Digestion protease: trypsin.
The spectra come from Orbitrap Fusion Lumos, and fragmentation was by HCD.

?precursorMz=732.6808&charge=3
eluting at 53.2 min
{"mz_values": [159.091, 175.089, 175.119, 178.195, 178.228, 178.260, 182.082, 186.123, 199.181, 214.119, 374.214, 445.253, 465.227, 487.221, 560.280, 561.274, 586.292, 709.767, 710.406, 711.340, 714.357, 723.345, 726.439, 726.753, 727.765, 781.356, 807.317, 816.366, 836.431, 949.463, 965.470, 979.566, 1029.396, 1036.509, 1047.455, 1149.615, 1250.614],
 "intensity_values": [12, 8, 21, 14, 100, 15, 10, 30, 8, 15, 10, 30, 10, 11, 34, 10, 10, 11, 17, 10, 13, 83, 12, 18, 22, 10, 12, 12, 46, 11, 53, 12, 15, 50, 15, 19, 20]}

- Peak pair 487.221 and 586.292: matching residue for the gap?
  The two peaks differ by 99.071; this matches valine (V), residue mass 99.068.

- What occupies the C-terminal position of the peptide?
  R, that is, arginine.

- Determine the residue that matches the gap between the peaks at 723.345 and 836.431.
  The interval measures 113.086 and matches leucine or isoleucine (L/I), residue mass 113.084.

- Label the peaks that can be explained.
  175.119 y(1)
374.214 y(3)
445.253 y(4)
560.280 y(5)
723.345 y(6)
836.431 y(7)
965.470 y(8)
1036.509 y(9)
214.119 b(2)
487.221 b(5)
586.292 b(6)
1047.455 b(11)
711.340 y(13)-NH3 2+
186.123 a(2)

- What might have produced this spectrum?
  {"NVDSAVGDGMTLAEIYDAAQR": "very high"}

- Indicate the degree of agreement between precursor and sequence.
  theoretical_mz=732.6794; error=+1.9 ppm.

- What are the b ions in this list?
  b2, b5, b6 and b11.

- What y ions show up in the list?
  y1, y3, y4, y5, y6, y7, y8 and y9.

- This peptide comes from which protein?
  Uncharacterized protein (I4F81_007707, A0ACC3C4T2, Pyropia yezoensis), residues 75 to 95.